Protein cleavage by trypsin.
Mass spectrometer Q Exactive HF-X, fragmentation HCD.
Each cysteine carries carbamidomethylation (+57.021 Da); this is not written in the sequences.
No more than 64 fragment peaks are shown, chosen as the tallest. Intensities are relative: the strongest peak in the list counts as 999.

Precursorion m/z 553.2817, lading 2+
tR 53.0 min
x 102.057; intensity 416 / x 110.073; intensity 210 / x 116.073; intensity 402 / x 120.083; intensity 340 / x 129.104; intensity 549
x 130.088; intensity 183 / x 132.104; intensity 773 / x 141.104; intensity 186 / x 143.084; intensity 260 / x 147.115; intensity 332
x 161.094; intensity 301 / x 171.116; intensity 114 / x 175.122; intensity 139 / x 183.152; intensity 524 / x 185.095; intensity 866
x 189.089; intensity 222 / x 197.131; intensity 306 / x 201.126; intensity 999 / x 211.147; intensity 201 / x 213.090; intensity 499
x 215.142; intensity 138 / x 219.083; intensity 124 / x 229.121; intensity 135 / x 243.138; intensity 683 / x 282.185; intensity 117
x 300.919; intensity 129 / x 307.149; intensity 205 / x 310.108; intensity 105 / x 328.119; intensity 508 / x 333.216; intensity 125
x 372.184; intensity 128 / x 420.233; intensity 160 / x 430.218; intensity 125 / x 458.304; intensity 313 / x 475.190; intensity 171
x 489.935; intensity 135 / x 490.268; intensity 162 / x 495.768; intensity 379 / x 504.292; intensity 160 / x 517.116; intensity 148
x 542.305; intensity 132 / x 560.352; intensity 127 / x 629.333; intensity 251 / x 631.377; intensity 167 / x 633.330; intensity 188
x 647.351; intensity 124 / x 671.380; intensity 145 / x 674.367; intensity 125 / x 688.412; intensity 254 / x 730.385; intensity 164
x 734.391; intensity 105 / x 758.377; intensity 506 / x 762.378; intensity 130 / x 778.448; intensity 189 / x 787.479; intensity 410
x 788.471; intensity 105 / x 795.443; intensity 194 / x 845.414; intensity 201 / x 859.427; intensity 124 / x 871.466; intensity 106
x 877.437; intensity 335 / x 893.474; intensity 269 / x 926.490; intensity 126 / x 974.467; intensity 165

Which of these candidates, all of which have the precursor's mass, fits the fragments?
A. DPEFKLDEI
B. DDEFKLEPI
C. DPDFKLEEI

Selected: C, DPDFKLEEI. A count of matched b and y ions gives 6 for A, 2 for B and 9 for C.

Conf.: confident, 99%
Explained peaks:
102.057	Imm-E
120.083	Imm-F
132.104	y(1)
185.095	a(2)
213.090	b(2)
243.138	y(2)-18
310.108	b(3)-18
328.119	b(3)
372.184	y(3)-18
475.190	b(4)
495.768	y(8)^2
504.292	internal DFKL
631.377	y(5)
730.385	internal PDFKLE
778.448	y(6)
845.414	b(7)
893.474	y(7)
974.467	b(8)